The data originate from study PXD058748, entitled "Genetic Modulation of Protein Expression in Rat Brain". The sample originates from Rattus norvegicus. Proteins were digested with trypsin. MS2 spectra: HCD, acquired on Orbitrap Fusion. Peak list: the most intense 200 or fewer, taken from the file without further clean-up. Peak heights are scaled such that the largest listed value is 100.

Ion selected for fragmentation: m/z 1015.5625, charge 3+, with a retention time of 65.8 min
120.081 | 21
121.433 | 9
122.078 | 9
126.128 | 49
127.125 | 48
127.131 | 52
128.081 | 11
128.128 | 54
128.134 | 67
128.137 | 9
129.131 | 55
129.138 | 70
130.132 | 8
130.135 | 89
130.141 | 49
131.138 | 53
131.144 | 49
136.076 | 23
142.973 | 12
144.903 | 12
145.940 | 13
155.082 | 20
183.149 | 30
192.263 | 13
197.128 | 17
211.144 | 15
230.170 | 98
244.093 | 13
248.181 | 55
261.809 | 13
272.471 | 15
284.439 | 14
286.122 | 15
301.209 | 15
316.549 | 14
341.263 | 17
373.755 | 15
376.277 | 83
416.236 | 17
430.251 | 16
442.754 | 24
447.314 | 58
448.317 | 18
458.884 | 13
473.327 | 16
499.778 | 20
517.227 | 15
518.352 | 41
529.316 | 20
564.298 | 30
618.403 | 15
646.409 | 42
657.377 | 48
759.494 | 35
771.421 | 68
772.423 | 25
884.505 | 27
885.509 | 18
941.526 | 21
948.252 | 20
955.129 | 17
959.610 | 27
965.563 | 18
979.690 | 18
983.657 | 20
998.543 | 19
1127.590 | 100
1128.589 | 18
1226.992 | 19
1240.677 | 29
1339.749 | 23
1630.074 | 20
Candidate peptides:
  [+229.1629]-AEVQNLGGELVVSGVDSAMSLIQAAK[+229.1629]: 0.99
Modified residues: a TMT 6/10/11-plex tag on the N-terminus and a TMT 6/10/11-plex tag on K26
Molecular formula: C126[13C]8H228N32[15N]2O43S
Monoisotopic mass: 3043.6629 Da
Error: +0.9 ppm
Fragment matches: 376.277 y1 +K[+229.1629], 447.314 y2 +A, 518.352 y3 +A, 646.409 y4 +Q, 759.494 y5 +I, 959.610 y7 +SL, 301.209 b1 +[+229.1629]-A, 430.251 b2 +E, 529.316 b3 +V, 657.377 b4 +Q, 771.421 b5 +N, 884.505 b6 +L, 941.526 b7 +G, 998.543 b8 +G, 1127.590 b9 +E, 1240.677 b10 +L, 1339.749 b11 +V, 244.093 int GGE, 230.170 intact tag, 126.128 tag reporter, 127.125 tag reporter, 127.131 tag reporter, 128.128 tag reporter, 128.134 tag reporter, 128.137 tag reporter, 129.131 tag reporter, 129.138 tag reporter, 130.132 tag reporter, 130.135 tag reporter, 130.141 tag reporter, 131.138 tag reporter, 131.144 tag reporter, 448.317 y2 M+1, 772.423 b5 M+1, 885.509 b6 M+1, 1128.589 b9 M+1